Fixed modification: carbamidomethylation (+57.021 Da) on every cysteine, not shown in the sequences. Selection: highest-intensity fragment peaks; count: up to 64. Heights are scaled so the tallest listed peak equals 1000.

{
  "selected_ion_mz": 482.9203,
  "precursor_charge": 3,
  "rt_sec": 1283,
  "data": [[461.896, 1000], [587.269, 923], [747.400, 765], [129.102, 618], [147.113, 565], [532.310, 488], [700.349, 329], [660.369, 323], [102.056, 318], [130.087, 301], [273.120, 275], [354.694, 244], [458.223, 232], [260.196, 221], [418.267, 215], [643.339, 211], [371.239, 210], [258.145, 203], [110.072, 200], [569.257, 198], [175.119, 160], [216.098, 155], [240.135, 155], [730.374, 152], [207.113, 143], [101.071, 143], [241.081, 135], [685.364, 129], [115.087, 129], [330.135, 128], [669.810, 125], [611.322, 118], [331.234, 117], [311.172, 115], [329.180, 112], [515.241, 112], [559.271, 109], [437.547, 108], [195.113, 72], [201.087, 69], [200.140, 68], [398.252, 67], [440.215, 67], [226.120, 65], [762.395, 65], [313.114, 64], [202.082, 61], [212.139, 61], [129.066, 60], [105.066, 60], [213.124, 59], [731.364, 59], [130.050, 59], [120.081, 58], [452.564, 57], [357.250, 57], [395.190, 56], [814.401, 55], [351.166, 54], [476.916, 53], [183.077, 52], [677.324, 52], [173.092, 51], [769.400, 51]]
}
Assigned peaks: 147.113 -> y(1)+ +K, 260.196 -> y(2)+ +I, 331.234 -> y(3)+ +A, 418.267 -> y(4)+ +S, 532.310 -> y(5)+ +N, 660.369 -> y(6)+ +Q, 747.400 -> y(7)+ +S, 258.145 -> b(2)+ +KE, 329.180 -> b(3)+ +A, 458.223 -> b(4)+ +Q[+0.9840], 587.269 -> b(5)+ +E, 700.349 -> b(6)+ +L, 515.241 -> b(9)++ +SQN, 129.102 -> y(1)-H2O+, 130.087 -> y(1)-NH3+, 643.339 -> y(6)-NH3+, 730.374 -> y(7)-NH3+, 240.135 -> b(2)-H2O+, 311.172 -> b(3)-H2O+, 440.215 -> b(4)-H2O+, 569.257 -> b(5)-H2O+, 559.271 -> a(5)+, 476.916 -> p-H2O+++, 173.092 -> internal EA-CO, 183.077 -> internal EA-H2O, 201.087 -> internal EA, 202.082 -> internal NS, 216.098 -> internal SQ, 273.120 -> internal NSA, 101.071 -> Imm-Q, 102.056 -> Imm-E
Top hit: KEAQ[+0.9840]ELSQNSAIK (99%)
Formula: C60H103N17O24
Precursor error: +2.0 ppm
Matched intensity: 66%
Protein match: Nucleolar RNA helicase 2 (DDX21, Q9NR30)
Residues: 449-461

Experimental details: Derived from Homo sapiens. For digestion, trypsin was used. Precursor fragmentation: HCD.